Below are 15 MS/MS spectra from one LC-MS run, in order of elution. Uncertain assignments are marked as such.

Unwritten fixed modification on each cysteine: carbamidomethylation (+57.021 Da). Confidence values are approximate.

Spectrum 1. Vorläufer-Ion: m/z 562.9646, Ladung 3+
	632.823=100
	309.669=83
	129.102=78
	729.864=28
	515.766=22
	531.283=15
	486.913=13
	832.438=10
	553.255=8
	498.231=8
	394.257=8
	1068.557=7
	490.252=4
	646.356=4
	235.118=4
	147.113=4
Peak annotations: 309.669 (y5++), 515.766 (y9++), 632.823 (y11++ +PH), 729.864 (y13++ +GH), 486.913 (y13+++), 1068.557 (b10), 235.118 (int(HP))
Assignment: VKGHPHPLSDTRGER with an M+1 precursor
Confidence: probable
Next best: none
Bonds covered: 4 of 14

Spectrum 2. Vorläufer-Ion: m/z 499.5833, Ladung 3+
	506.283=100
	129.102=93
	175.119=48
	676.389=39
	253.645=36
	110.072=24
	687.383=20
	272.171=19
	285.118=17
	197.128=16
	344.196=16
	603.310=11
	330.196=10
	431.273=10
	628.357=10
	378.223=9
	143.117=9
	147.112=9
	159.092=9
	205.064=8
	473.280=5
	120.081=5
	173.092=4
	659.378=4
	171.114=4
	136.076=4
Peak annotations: 175.119 (y1 +R), 272.171 (y2 +P), 506.283 (y4 +PH), 253.645 (y4++), 676.389 (y6 +GL), 205.064 (b2 +M[Oxidation]G), 143.117 (int(IG-CO)), 171.114 (int(IG)), 110.072 (imm(H))
Assignment: M[Oxidation]GTQEGSIGLPHPR with an M+1 precursor
Confidence: probable
Next best: none
Bonds covered: 5 of 13

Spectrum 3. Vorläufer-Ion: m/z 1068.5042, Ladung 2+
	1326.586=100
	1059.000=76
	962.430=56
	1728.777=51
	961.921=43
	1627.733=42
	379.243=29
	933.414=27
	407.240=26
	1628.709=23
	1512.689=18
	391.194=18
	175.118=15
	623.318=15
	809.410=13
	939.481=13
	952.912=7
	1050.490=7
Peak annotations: 175.118 (y1 +R), 391.194 (y3 +SE), 1326.586 (y12), 1512.689 (y14 +SV), 1627.733 (y15 +D), 1728.777 (y16 +T), 933.414 (y17++ +H), 961.921 (y18++ +G), 407.240 (b4), 623.318 (b6 +TD), 809.410 (b8 +SV), 952.912 (y18-H2O++), 1050.490 (b11-H2O), 379.243 (a4), 1059.000 (precursor-H2O++), 962.430 (y18++ isotope)
Assignment: VIGHTDSVGSDSYNQALSER with an M+1 precursor
Confidence: probable
Next best: none
Bonds covered: 8 of 19

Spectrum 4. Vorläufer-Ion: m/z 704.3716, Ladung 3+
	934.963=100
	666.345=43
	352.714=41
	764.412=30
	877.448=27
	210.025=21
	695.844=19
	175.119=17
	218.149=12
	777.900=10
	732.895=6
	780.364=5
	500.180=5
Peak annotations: 175.119 (y1 +R), 352.714 (y5++), 777.900 (y13++), 877.448 (y15++ +AQ), 934.963 (y16++ +D), 666.345 (y17+++ +K)
Assignment: IKDAQEAGEVIHDPLYRR with an M+1 precursor
Confidence: probable
Next best: none
Bonds covered: 6 of 17

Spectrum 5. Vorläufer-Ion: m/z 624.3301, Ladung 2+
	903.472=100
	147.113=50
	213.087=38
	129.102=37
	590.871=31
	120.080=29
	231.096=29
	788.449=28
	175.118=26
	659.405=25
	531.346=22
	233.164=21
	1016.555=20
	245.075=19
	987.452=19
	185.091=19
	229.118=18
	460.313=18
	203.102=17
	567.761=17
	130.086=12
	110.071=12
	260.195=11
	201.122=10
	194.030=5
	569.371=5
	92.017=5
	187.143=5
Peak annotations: 147.113 (y1 +K), 260.195 (y2 +I), 460.313 (y4 +SL), 531.346 (y5 +A), 659.405 (y6 +Q), 788.449 (y7 +E), 903.472 (y8 +D), 1016.555 (y9 +I), 231.096 (b2 +ET), 987.452 (b9), 129.102 (y1-H2O), 130.086 (y1-NH3), 213.087 (b2-H2O), 203.102 (a2), 201.122 (int(SL)), 229.118 (int(ID)), 245.075 (int(DE))
Assignment: ETIDEQASLIK with an M+1 precursor
Confidence: confident
Next best: none
Bonds covered: 8 of 10

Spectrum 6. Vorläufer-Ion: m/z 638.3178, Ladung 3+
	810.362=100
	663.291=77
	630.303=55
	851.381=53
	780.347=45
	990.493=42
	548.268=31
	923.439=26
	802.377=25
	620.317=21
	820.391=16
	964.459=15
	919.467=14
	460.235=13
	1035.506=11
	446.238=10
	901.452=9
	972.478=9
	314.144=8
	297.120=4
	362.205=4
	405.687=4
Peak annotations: 362.205 (y3 +TNK), 548.268 (y5 +GE), 663.291 (y6 +N[Deamidated]), 810.362 (y7 +F), 405.687 (y7++), 923.439 (y8 +I), 820.391 (b8), 919.467 (b9 +V), 460.235 (b9++), 990.493 (b10 +A), 802.377 (b8-H2O), 901.452 (b9-H2O), 972.478 (b10-H2O), 620.317 (int(PLHASN))
Assignment: EAPLHASNVAIFN[Deamidated]GETNK
Confidence: probable
Next best: none
Bonds covered: 7 of 17

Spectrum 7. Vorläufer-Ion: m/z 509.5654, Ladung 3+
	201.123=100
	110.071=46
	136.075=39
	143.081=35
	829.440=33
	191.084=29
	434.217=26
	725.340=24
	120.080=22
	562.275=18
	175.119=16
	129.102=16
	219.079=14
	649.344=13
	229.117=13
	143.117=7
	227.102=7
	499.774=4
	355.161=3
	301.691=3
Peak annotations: 175.119 (y1 +R), 434.217 (y3 +VC), 562.275 (y4 +Q), 725.340 (y5 +Y), 219.079 (b2 +SM), 191.084 (a2), 355.161 (int(PEQ)), 136.075 (imm(Y))
Assignment: SMLDPEQYQVCR with an M+1 precursor
Confidence: likely
Next best: AM[Oxidation]LDPEQYQVCR with an M+1 precursor (unlikely)
The evidence is split between these peptides.

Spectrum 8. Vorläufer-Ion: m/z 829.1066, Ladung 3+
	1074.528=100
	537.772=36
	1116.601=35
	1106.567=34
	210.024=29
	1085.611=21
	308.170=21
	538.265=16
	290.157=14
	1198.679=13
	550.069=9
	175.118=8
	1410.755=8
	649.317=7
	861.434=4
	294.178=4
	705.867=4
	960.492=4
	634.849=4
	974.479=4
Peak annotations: 175.118 (y1 +R), 1074.528 (y10), 537.772 (y10++), 974.479 (y19++), 634.849 (b12++), 1410.755 (b14 +AA)
Assignment: LIRPGM[Oxidation]SVIDLGAAPGGWSQVTSR with an M+1 precursor
Confidence: unlikely
Next best: IIRPGM[Oxidation]SVIDLGAAPGGWSQVTSR with an M+1 precursor (unlikely)
These differ only by I and L, which have the same mass.

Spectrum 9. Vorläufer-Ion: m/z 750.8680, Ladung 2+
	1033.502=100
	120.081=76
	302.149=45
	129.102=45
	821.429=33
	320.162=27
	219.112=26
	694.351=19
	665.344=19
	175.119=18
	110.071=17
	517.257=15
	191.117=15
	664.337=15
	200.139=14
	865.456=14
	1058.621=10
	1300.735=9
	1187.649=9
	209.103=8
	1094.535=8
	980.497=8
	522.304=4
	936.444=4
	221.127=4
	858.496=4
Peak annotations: 175.119 (y1 +R), 821.429 (y7), 936.444 (y8 +D), 1033.502 (y9 +P), 517.257 (y9++), 219.112 (b2 +AF), 320.162 (b3 +T), 302.149 (b3-H2O), 191.117 (a2), 120.081 (imm(F))
Assignment: AFTFPDATVNNFR with an M+1 precursor
Confidence: confident
Next best: none
Bonds covered: 6 of 12

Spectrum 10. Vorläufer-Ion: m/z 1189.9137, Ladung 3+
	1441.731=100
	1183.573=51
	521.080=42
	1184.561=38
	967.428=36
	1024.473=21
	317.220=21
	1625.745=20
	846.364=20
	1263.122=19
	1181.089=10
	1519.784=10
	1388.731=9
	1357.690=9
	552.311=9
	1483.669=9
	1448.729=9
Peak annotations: 317.220 (y3 +LGK), 1448.729 (y12), 1519.784 (y13 +A), 1483.669 (b13), 846.364 (b15++ +AH), 967.428 (b17++ +IE), 1183.573 (precursor-NH3+++)
Assignment: TQATDQAFYDRADAHIELANQQIEKFEDLGK with an M+2 precursor
Confidence: possible
Next best: none

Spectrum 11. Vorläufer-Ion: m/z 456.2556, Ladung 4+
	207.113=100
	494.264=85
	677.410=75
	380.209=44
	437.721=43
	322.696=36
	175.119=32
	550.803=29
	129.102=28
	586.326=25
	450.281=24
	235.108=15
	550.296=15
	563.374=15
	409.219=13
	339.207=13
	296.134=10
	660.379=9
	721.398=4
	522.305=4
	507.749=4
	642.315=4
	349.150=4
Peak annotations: 175.119 (y1 +R), 322.696 (y5++), 380.209 (y6++ +D), 437.721 (y7++ +D), 494.264 (y8++ +L), 550.803 (y9++ +L), 586.326 (y10++ +A), 296.134 (b3 +SAH), 409.219 (b4 +L), 522.305 (b5 +L), 721.398 (b7 +QA)
Assignment: SAHLLQALLDDAELRR with an M+1 precursor
Confidence: confident
Next best: none
Bonds covered: 10 of 15

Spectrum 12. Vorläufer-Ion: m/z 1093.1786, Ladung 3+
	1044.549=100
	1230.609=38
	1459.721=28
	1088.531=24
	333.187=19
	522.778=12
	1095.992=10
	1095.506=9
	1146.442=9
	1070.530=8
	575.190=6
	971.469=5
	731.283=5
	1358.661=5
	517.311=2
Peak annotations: 333.187 (y3 +ASR), 517.311 (y5 +AI), 1044.549 (y10), 522.778 (y10++), 1230.609 (y12 +GE), 1358.661 (y13 +Q), 1459.721 (y14 +T), 1095.506 (y21++), 1088.531 (b12), 971.469 (b11-H2O), 1070.530 (b12-H2O)
Assignment: DIGSVGQFAGGVPAMCDGVTQGEPGMELAIASR
Confidence: possible
Next best: EVGSVGQFAGGVPAMCDGVTQGEPGMELAIASR (unlikely)
The evidence is split between these peptides.

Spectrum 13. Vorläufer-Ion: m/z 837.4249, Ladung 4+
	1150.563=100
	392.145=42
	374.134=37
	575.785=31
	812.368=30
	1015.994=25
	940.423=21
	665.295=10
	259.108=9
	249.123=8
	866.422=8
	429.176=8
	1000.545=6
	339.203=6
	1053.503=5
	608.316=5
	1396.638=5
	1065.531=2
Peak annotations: 1000.545 (y9), 866.422 (y16++), 1015.994 (y19++ +GEI), 1065.531 (y20++ +V), 608.316 (b11++)
Assignment: NFKHALAFTNAVGEIAEAEGHHPGLLTEWGK with an M+2 precursor
Confidence: possible
Next best: none

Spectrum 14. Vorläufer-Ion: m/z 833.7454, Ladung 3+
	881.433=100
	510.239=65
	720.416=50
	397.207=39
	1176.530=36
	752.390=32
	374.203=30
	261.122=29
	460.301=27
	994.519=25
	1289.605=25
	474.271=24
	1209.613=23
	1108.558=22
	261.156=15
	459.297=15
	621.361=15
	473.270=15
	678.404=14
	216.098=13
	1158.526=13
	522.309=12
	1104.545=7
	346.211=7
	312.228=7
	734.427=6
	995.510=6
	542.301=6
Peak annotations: 397.207 (y3 +SYK), 752.390 (y6 +NQI), 881.433 (y7 +E), 994.519 (y8 +I), 1108.558 (y9 +N), 1209.613 (y10 +T), 1176.530 (b11), 1289.605 (b12 +I), 1158.526 (b11-H2O), 216.098 (int(TN))
Assignment: SSGAFPHIESYITNIENQISYK with an M+1 precursor
Confidence: probable
Next best: none
Bonds covered: 7 of 21

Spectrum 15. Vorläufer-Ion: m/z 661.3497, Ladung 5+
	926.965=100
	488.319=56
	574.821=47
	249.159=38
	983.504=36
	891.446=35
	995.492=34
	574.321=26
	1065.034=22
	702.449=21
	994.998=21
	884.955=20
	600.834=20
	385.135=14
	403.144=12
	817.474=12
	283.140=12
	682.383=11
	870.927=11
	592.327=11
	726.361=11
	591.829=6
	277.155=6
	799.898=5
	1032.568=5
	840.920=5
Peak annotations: 488.319 (y4), 702.449 (y6 +TI), 817.474 (y7 +D), 1032.568 (y9 +NT), 600.834 (y11++ +PA), 884.955 (b17++), 994.998 (b19++ +YG), 591.829 (y11-H2O++), 283.140 (int(PAN)), 592.327 (y11-H2O++ isotope), 995.492 (b19++ isotope)
Assignment: NALDKLEGFASLHGPAFYGLPANTDTITLVR with an M+1 precursor
Confidence: possible
Next best: none

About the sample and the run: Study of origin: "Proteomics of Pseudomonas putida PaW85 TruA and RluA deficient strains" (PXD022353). The specimen is from Pseudomonas putida KT2440. The sample: strain: PaW85 (KT2440 isogenic); material: whole cells; genotype: wild type; medium: M9 glucose + casamino acids; time: mid-log phase. The proteins underwent trypsin digestion. What were the spectra measured on? LTQ Orbitrap XL.